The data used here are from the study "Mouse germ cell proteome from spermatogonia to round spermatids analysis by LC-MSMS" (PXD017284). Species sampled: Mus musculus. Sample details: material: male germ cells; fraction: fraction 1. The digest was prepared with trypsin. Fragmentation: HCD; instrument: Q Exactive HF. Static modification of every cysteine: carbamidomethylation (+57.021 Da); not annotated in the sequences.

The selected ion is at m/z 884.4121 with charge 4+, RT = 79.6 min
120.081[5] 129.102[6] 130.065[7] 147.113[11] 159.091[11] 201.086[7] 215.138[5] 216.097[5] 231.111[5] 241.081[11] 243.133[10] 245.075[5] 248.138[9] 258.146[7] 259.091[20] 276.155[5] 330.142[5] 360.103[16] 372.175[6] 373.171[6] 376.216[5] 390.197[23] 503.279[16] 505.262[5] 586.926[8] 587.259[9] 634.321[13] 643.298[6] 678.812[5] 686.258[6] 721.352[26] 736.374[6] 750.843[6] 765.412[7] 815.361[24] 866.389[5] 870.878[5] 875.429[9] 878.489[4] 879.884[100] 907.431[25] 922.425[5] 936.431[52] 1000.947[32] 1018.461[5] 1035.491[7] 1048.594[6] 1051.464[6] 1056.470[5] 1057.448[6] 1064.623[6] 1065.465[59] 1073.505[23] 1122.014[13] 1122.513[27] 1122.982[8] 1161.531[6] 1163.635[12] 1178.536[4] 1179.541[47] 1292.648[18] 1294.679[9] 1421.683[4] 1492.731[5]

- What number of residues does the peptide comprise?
  It contains 31 residues.

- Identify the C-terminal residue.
  Lysine, written K.

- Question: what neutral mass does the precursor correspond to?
  3533.619 Da, calculated as (m/z − 1.00728) × 4.

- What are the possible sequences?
  HRDEVVAEHPDASGEEIEELLGSQWSMLNEK (0.99)

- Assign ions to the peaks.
  129.102: y(1)-H2O
147.113: y(1)
159.091: Imm-W
201.086: internal AE
215.138: internal EI-CO
216.097: internal SQ
241.081: internal EE-H2O
243.133: internal EI
245.075: internal DE
258.146: y(2)-H2O
259.091: internal EE
276.155: y(2)
372.175: internal EEI
373.171: y(3)-NH3
390.197: y(3)
503.279: y(4)
586.926: b(16)(3+)
587.259: b(16)(3+) isotope
634.321: y(5)
643.298: b(11)(2+)
678.812: b(12)(2+)
721.352: y(6)
736.374: b(6)
750.843: b(14)(2+)
815.361: b(15)(2+)
870.878: b(16)-H2O(2+)
879.884: b(16)(2+)
907.431: y(7)
936.431: b(17)(2+)
1000.947: b(18)(2+)
1018.461: y(8)-NH3
1035.491: y(8)
1056.470: b(9)-NH3
1065.465: b(19)(2+)
1073.505: b(9)
1122.014: b(20)(2+)
1122.513: y(9)
1161.531: y(10)-H2O
1178.536: b(21)(2+)
1179.541: y(10)

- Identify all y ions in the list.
  y1, y2, y3, y4, y5, y6, y7, y8, y9 and y10.

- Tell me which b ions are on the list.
  b6, b9, b11, b12, b14, b15, b16, b17, b18, b19, b20 and b21.

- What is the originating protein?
  Histone-lysine N-methyltransferase NSD2 (Nsd2, Q8BVE8), residues 467 to 497.

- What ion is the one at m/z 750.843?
  m/z 750.843 = b(14)(2+); the first 14 residues (HRDEVVAEHPDASG), charge 2+.